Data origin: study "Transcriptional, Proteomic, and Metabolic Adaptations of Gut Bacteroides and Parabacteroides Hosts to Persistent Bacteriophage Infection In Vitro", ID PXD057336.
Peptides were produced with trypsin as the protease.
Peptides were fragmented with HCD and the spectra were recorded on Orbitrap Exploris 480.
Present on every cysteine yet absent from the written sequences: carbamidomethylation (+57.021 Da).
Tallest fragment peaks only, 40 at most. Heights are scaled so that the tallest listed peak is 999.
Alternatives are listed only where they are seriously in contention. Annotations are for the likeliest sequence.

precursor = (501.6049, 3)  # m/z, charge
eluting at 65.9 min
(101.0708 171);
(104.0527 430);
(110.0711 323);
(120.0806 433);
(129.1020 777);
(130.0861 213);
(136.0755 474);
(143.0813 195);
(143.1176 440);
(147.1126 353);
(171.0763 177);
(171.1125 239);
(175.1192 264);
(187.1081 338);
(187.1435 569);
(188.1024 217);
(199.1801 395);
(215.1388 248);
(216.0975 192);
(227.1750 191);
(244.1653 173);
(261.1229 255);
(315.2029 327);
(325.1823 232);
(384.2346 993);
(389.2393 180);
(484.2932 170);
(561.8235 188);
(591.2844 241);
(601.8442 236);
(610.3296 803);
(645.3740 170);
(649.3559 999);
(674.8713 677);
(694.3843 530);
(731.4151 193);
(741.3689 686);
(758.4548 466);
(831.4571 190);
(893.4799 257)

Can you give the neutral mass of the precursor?
Neutral mass: 1501.793 Da; formula: (m/z − 1.00728) × 3.

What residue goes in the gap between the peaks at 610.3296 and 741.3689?
The spacing of 131.0393 matches methionine (M), whose residue mass is 131.0405.

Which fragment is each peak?
104.0527 → imm M
129.1020 → y1-H2O
130.0861 → y1-NH3
136.0755 → imm Y
147.1126 → y1
325.1823 → y5++
384.2346 → b3
389.2393 → y3
610.3296 → b5
649.3559 → y5
741.3689 → b6
893.4799 → y7

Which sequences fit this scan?
RINPEMLPYLEK
P(correct): 0.99

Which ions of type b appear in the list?
b3, b5 and b6.

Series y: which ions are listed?
y1, y3, y5 and y7.

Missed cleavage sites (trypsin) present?
The sequence shows 1: after R1.

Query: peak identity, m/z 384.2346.
m/z 384.2346 represents b3, namely the first 3 residues (RIN), charge 1+.